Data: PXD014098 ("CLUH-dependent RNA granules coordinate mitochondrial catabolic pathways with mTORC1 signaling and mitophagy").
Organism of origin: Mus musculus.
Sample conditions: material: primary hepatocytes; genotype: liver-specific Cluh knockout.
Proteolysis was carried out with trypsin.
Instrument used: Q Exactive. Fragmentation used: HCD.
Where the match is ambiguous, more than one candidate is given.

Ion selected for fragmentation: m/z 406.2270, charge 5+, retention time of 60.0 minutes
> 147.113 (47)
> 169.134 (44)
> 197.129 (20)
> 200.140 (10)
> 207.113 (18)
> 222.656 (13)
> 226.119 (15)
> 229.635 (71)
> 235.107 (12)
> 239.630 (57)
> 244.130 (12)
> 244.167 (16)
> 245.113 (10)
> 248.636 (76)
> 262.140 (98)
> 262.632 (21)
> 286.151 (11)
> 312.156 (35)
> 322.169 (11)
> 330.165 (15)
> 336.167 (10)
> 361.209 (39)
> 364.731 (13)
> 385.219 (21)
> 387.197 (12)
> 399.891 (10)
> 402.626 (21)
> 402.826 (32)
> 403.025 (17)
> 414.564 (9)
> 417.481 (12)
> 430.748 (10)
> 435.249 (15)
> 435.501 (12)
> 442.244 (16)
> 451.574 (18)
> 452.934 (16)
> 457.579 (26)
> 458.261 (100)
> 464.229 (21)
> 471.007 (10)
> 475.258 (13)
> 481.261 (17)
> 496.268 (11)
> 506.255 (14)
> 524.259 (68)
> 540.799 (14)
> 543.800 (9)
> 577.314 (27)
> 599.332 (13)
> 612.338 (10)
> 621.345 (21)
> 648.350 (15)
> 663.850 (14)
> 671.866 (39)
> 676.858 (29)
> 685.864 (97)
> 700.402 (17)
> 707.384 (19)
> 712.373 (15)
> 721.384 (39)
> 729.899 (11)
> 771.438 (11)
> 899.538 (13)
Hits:
  ERTHFTVRLTEAKPVDK, confident, 99%
Mods: none | Chemical formula: C89H147N27O27 | Matched intensity: 60% | Cleavages seen: 11 of 16 | Residues the ladder does not order: E1-R2, T6-T10
Fragment ions: 458.26 [y4]; 262.14 [y2]; 685.86 [b11++]; 229.64 [y4++]; 524.26 [b4]; 147.11 [y1]; 169.13 [int. PV-CO]; 361.21 [y3]; 721.38 [b12++]; 312.16 [int. PVD]; 402.83 [precursor-NH3^5]; 676.86 [b11-H2O++]; 457.58 [b11+++]; 402.63 [precursor-H2O^5]; 262.63 [b4++]; 621.35 [b10++]; 197.13 [int. PV]; 403.03 [precursor-NH3^5 isotope]; 481.26 [b12+++]; 452.93 [y12+++]; 712.37 [b12-H2O++]; 387.20 [b3]; 244.13 [y2-H2O]; 286.15 [b2]; 200.14 [int. AK]; 612.34 [b10-H2O++]; 336.17 [b5++]; 245.11 [y2-NH3]; 414.56 [b10+++]